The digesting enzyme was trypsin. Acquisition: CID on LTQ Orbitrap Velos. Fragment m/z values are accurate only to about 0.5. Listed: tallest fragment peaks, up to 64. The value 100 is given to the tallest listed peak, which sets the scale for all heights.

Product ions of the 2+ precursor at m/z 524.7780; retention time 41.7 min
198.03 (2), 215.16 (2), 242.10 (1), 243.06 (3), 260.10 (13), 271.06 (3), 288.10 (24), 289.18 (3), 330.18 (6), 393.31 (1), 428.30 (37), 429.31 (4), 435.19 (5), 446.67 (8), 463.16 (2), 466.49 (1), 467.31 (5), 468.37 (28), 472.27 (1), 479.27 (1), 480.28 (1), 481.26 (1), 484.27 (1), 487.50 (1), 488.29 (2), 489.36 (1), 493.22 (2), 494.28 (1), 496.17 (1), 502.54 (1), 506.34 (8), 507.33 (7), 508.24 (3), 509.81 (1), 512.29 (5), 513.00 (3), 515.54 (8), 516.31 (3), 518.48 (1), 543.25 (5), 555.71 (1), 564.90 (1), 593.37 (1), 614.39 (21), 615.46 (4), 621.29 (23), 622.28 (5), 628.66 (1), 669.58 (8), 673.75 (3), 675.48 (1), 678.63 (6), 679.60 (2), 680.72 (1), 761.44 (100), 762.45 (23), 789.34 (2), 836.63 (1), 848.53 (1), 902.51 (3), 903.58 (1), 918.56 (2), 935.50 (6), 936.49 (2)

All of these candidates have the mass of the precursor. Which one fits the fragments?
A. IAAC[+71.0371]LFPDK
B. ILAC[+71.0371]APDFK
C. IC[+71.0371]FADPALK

Answer: C
b and y ions matched: 5 for A, 7 for B and 13 for C.

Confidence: near certain, 99%
Fragment matches:
- 428.30: y4
- 543.25: y5
- 614.39: y6
- 761.44: y7
- 935.50: y8
- 468.37: y8++
- 288.10: b2
- 435.19: b3
- 506.34: b4
- 621.29: b5
- 902.51: b8
- 260.10: a2 or y2
- 515.54: parent-H2O++
- 429.31: y4 M+1
- 615.46: y6 M+1
- 622.28: b5 M+1
- 762.45: y7 M+1
- 903.58: b8 M+1
- 936.49: y8 M+1